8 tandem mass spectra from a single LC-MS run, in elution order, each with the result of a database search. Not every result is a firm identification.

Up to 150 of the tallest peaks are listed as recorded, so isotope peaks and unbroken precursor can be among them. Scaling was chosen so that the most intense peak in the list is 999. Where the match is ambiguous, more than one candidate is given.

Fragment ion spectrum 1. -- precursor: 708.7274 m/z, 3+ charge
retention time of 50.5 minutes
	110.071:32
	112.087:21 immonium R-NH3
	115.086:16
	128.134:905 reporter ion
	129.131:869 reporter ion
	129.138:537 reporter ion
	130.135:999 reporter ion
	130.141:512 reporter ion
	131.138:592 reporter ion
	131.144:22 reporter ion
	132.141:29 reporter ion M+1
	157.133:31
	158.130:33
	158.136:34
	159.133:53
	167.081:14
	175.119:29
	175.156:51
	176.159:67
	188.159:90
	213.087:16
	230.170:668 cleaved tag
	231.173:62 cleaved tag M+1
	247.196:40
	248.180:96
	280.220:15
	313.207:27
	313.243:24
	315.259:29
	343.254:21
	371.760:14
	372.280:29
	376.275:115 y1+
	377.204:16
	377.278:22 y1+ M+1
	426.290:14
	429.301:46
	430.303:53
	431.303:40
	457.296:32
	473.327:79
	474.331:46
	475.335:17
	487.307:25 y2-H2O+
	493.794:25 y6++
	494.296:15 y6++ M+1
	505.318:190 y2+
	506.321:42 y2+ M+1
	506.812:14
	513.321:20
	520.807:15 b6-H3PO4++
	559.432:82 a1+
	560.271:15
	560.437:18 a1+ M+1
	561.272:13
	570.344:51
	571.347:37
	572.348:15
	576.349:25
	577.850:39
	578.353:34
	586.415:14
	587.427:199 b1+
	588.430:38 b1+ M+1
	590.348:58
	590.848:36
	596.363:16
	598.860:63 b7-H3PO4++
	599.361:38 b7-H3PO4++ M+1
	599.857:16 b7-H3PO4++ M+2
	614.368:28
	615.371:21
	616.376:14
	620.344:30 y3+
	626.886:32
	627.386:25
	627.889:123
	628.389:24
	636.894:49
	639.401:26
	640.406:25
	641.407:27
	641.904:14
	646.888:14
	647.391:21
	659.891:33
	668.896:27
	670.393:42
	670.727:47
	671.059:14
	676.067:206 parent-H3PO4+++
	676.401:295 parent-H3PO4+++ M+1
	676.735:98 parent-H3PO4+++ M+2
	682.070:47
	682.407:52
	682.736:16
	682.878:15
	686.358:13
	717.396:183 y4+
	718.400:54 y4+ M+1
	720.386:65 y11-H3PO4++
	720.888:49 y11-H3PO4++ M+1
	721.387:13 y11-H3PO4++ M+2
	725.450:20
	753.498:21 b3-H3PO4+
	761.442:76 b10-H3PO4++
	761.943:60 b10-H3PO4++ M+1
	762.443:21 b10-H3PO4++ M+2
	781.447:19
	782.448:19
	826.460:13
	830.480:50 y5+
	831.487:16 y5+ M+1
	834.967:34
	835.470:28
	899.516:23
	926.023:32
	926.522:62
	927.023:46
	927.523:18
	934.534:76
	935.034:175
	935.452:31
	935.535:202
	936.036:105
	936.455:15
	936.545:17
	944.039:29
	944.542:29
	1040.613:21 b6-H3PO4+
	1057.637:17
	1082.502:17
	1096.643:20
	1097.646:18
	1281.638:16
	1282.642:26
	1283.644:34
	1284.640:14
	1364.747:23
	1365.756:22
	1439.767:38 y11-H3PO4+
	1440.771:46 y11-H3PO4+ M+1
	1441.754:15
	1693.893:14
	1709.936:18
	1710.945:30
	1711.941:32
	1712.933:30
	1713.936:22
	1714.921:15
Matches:
* [TMT6plex]-K[TMT6plex]PS[Phospho]ASERLPDEK[TMT6plex]	65%
* [TMT6plex]-K[TMT6plex]PSAS[Phospho]ERLPDEK[TMT6plex]	30%

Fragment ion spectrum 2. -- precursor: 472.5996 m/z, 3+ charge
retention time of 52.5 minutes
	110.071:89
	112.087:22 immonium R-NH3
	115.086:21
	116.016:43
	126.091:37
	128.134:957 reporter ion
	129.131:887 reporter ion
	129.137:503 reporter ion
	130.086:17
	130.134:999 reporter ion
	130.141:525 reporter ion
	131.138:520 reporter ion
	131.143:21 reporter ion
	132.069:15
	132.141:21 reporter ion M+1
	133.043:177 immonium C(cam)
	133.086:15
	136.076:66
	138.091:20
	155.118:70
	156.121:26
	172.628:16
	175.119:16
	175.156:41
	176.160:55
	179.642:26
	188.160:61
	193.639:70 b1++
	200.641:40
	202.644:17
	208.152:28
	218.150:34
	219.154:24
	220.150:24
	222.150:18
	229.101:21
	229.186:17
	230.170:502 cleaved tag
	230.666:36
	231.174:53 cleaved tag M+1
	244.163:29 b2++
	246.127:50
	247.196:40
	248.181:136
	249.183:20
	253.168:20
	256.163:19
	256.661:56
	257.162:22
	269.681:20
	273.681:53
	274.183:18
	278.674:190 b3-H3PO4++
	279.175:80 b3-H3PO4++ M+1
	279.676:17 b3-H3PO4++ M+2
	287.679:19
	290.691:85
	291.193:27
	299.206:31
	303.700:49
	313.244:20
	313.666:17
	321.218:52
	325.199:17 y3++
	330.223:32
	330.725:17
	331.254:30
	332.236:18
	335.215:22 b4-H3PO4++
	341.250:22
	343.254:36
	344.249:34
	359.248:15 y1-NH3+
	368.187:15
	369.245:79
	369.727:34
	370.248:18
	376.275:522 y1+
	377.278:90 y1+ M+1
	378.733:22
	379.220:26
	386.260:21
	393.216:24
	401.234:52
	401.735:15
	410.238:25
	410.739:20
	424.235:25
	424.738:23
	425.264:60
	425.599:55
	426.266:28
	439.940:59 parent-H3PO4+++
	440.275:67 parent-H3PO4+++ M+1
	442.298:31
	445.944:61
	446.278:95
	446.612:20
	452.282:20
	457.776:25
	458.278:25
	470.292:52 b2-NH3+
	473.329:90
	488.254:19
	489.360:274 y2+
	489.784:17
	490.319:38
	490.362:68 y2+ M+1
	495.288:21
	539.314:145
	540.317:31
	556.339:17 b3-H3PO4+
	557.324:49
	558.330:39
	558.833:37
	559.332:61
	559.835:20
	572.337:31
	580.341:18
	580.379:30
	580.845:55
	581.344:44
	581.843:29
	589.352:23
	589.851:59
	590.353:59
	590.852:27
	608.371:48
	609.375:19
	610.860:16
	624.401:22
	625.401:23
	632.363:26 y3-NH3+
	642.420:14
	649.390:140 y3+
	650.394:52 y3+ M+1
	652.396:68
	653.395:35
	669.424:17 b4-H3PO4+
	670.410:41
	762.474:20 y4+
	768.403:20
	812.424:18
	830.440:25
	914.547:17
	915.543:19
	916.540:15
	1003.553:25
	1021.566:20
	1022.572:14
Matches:
* [TMT6plex]-RTS[Phospho]LC[Carbamidomethyl]LK[TMT6plex]	98%
Calculated monoisotopic mass: 1414.7773 Da
Explained intensity: 63%

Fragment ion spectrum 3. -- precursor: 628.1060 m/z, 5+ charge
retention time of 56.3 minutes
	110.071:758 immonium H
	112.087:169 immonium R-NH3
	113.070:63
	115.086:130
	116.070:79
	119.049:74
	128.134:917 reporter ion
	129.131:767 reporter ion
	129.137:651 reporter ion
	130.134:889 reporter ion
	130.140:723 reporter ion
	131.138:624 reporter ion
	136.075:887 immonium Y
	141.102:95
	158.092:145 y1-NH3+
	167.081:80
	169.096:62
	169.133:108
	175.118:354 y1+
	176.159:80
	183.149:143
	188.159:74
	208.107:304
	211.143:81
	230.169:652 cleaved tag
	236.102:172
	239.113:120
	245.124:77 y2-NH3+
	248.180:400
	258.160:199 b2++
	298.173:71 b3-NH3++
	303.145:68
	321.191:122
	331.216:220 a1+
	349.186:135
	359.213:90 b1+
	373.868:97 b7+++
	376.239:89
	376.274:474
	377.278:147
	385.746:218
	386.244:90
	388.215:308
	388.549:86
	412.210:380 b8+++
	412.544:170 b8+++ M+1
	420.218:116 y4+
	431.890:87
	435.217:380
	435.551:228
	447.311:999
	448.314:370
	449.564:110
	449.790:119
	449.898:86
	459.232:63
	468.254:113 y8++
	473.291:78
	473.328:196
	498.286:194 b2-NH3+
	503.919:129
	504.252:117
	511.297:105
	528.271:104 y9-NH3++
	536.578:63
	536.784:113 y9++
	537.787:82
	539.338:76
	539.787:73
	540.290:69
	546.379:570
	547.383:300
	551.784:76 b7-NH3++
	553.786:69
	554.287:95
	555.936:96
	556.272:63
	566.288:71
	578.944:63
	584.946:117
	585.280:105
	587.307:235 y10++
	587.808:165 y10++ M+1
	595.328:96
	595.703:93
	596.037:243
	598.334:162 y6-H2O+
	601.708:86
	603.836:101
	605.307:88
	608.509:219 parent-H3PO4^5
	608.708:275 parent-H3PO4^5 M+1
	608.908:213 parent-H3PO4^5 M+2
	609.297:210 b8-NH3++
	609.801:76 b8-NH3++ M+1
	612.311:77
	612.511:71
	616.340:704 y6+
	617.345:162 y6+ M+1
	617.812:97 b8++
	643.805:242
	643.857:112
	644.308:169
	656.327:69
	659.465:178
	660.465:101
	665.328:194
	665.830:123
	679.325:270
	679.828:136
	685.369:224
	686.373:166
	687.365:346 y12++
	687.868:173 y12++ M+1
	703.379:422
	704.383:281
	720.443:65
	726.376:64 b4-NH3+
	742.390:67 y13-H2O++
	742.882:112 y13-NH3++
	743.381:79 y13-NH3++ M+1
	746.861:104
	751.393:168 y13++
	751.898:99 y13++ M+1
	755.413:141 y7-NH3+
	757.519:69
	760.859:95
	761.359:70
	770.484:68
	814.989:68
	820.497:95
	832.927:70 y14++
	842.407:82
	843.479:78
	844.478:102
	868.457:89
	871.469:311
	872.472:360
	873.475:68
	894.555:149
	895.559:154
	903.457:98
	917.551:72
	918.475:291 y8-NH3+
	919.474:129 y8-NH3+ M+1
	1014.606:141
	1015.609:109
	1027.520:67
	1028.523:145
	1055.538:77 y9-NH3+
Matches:
* [TMT6plex]-ERPMYGRDS[Phospho]AYQSITHYRPVSASR	60%
* [TMT6plex]-ERPMY[Phospho]GRDSAYQSITHYRPVSASR	20%
* [TMT6plex]-ERPMYGRDSAY[Phospho]QSITHYRPVSASR	15%

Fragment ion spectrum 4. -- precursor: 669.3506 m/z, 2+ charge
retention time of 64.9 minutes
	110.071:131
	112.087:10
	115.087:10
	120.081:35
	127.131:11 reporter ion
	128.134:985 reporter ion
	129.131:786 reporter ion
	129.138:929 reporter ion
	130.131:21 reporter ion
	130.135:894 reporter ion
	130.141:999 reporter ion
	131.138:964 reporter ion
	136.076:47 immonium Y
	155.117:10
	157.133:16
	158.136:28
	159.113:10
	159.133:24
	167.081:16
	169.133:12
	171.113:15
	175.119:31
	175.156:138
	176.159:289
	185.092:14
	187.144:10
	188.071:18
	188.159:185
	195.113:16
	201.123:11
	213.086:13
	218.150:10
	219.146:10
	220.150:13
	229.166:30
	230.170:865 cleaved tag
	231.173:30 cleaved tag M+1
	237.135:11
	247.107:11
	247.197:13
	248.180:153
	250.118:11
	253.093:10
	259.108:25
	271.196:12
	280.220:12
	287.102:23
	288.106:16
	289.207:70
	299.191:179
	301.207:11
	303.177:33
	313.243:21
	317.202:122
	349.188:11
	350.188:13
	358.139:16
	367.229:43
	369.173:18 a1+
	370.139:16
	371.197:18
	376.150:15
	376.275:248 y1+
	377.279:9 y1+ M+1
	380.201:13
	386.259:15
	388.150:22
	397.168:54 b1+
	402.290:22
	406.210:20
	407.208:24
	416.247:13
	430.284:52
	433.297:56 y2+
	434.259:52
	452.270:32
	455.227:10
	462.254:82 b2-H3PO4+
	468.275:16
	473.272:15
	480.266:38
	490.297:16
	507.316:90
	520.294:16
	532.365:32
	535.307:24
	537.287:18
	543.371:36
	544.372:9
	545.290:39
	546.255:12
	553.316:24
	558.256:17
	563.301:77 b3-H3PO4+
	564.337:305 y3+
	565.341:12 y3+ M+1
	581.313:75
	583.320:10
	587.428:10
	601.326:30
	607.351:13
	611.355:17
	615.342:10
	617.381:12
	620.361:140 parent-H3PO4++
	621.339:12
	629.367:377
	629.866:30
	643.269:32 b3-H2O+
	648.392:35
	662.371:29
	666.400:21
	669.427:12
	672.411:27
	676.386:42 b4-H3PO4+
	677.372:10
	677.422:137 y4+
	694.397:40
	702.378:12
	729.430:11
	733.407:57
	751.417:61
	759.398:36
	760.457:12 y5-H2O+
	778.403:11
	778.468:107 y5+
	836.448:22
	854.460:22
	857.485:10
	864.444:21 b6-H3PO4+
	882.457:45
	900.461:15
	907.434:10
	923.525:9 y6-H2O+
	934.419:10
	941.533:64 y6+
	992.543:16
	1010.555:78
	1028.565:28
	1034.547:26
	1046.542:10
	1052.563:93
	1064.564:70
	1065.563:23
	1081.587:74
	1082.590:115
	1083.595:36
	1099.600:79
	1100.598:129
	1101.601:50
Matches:
* [TMT6plex]-S[Phospho]YTIMGK[TMT6plex]	40%
* [TMT6plex]-S[Phospho]YTMIGK[TMT6plex]	35%

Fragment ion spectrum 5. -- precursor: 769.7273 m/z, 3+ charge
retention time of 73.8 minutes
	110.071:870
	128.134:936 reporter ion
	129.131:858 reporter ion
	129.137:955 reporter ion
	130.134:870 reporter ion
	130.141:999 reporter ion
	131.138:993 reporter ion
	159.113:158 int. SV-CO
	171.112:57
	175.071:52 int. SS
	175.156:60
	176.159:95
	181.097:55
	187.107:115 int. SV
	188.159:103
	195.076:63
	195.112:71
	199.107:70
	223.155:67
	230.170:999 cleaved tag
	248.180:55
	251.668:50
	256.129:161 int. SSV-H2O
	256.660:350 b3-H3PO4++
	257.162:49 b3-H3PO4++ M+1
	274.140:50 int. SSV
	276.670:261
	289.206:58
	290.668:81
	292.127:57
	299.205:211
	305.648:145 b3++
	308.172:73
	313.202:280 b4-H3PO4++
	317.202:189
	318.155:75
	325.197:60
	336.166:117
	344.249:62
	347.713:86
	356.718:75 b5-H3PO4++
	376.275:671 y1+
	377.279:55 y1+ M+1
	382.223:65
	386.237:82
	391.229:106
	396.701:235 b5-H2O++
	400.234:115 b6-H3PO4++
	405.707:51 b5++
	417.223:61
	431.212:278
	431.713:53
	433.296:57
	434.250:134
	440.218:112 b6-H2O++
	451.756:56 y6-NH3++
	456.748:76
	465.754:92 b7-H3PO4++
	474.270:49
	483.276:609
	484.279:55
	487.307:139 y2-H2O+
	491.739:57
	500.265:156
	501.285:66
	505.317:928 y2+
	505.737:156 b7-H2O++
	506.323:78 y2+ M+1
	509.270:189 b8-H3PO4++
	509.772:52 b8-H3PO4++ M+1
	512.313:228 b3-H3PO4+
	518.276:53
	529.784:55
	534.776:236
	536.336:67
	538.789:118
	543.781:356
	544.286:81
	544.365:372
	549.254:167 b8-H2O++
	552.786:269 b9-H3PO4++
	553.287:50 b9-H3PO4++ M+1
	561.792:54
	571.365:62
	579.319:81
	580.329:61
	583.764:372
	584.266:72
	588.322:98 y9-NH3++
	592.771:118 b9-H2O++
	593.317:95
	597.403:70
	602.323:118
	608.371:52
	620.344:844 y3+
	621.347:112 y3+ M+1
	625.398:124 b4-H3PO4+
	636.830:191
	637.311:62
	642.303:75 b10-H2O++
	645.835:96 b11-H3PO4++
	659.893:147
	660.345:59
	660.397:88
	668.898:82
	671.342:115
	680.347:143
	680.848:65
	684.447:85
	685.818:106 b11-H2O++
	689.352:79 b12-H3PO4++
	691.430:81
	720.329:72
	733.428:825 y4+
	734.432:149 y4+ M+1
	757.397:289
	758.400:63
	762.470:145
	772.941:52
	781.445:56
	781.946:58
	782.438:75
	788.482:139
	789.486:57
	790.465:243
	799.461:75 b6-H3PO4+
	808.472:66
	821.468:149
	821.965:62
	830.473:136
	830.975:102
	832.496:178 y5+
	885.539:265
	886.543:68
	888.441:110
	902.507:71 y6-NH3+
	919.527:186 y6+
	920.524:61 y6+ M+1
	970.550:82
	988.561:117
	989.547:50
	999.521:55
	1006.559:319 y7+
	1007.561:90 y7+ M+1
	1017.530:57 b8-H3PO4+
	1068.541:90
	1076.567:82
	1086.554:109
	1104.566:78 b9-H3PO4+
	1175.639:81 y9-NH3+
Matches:
* [TMT6plex]-RGS[Phospho]ISSMSSVSSVLDEK[TMT6plex]	99%
Calculated monoisotopic mass: 2306.1595 Da
Explained intensity: 58%

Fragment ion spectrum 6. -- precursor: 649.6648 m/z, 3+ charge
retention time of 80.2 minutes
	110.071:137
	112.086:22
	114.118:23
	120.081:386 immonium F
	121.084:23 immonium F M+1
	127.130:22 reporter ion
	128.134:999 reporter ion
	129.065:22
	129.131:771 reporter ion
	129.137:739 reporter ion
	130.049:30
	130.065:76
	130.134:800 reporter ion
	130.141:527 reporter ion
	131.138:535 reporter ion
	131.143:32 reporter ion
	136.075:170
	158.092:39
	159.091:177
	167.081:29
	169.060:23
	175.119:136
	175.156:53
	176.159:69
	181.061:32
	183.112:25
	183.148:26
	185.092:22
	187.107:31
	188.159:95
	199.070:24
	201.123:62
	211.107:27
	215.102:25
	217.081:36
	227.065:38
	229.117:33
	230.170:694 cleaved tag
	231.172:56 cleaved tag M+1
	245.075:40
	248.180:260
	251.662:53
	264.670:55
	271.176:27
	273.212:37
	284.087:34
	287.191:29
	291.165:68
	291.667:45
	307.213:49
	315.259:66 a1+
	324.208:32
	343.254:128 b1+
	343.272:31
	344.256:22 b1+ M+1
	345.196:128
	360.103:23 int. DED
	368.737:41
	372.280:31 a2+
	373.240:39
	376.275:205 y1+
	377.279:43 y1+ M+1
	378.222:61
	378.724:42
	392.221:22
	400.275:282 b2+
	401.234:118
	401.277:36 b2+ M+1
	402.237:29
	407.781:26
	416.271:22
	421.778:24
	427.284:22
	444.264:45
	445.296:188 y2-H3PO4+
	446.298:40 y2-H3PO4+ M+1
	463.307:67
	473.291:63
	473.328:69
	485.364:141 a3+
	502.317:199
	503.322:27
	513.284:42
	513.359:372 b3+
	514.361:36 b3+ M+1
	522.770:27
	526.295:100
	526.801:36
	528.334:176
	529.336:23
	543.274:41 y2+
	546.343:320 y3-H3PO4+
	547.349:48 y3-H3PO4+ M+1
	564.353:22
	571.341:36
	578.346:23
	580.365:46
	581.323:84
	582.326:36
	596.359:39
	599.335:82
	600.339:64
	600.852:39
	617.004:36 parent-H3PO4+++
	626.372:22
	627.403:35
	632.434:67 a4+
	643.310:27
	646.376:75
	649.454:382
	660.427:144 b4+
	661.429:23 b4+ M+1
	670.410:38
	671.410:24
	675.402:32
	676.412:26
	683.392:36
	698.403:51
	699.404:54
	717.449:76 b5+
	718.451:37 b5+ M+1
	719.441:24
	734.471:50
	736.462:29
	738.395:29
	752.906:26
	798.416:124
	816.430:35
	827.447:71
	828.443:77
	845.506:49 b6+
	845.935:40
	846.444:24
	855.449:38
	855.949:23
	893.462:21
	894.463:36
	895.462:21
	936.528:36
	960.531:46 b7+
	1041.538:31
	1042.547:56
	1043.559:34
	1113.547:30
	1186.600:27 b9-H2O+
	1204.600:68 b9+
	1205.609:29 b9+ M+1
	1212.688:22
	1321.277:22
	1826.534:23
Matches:
* [TMT6plex]-IGIFGQDEDVTS[Phospho]K[TMT6plex]	90%
* [TMT6plex]-IGIFGQDEDVT[Phospho]SK[TMT6plex]	10%
Calculated monoisotopic mass: 1945.9804 Da
Explained intensity: 58%

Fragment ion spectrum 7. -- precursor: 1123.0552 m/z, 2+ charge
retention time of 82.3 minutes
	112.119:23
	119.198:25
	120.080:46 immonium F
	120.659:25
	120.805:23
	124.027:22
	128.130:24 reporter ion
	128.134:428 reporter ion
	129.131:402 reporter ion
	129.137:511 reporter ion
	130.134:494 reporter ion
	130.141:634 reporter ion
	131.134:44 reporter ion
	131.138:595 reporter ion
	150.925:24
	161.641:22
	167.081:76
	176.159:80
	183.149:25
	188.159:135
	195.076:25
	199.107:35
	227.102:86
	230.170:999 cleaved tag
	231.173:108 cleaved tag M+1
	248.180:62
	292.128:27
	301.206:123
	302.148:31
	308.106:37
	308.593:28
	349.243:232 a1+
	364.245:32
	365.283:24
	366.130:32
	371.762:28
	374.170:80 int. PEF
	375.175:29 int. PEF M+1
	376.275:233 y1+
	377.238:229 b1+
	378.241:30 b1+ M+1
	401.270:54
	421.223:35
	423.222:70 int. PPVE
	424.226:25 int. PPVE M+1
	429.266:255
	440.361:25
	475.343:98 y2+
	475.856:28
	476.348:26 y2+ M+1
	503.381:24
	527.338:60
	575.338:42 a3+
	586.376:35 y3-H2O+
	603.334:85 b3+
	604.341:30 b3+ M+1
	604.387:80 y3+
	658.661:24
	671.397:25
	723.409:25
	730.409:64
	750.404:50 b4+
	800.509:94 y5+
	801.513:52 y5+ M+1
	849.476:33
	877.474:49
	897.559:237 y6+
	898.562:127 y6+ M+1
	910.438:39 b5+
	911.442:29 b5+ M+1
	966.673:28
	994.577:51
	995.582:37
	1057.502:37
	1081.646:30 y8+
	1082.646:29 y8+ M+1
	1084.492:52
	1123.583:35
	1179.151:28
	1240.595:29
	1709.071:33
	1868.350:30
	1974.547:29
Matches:
* [TMT6plex]-FPEFC[Carbamidomethyl]SS[Phospho]PSPPVEVK[TMT6plex]	55%
* [TMT6plex]-FPEFC[Carbamidomethyl]SSPS[Phospho]PPVEVK[TMT6plex]	25%
* [TMT6plex]-FPEFC[Carbamidomethyl]S[Phospho]SPSPPVEVK[TMT6plex]	15%

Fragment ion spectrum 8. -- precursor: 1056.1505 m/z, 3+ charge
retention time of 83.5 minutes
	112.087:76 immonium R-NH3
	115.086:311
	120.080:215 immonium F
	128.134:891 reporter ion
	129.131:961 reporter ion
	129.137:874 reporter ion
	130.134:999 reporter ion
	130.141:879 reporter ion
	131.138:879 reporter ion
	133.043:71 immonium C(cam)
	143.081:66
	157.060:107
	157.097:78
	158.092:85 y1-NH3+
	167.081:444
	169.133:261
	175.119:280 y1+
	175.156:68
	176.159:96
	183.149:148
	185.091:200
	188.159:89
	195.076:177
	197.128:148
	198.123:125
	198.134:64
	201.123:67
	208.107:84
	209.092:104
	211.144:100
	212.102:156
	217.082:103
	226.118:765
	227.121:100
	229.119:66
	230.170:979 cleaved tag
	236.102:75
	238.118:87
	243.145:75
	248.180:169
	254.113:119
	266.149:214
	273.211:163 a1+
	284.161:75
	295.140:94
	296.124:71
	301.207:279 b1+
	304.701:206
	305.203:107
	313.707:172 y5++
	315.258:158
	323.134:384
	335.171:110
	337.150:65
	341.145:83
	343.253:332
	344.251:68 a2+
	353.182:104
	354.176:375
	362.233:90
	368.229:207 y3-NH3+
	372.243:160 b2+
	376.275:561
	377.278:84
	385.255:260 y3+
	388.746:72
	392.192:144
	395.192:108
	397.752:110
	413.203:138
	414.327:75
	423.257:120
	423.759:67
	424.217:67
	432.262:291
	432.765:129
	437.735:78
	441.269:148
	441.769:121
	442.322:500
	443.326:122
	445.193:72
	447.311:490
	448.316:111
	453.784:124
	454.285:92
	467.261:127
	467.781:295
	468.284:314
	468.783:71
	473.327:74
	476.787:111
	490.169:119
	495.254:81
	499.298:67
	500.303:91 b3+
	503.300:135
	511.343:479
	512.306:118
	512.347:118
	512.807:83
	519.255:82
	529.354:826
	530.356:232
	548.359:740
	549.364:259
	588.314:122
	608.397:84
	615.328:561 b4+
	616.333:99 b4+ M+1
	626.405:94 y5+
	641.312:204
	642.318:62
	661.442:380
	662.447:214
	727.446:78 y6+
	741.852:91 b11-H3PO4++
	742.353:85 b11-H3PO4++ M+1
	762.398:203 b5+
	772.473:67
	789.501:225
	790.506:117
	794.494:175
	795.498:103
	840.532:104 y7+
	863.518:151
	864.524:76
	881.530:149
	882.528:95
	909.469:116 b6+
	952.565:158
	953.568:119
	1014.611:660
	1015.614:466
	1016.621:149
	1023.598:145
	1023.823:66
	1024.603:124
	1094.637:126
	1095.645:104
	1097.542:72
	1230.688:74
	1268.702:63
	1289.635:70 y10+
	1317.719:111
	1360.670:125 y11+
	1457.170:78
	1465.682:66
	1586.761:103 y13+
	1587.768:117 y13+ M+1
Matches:
* [TMT6plex]-AAQDFFS[Phospho]TC[Carbamidomethyl]RSPEAC[Carbamidomethyl]C[Carbamidomethyl]ELTLQPLR	50%
* [TMT6plex]-AAQDFFSTC[Carbamidomethyl]RS[Phospho]PEAC[Carbamidomethyl]C[Carbamidomethyl]ELTLQPLR	30%
* [TMT6plex]-AAQDFFST[Phospho]C[Carbamidomethyl]RSPEAC[Carbamidomethyl]C[Carbamidomethyl]ELTLQPLR	15%

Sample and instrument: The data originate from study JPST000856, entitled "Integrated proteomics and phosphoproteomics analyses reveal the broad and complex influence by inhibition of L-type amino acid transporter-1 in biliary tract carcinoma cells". organism=Homo sapiens. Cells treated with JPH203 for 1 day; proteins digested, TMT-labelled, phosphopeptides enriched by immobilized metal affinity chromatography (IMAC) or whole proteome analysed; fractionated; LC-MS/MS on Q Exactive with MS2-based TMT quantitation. Digestion was done with trypsin. The measurements were made on Q Exactive.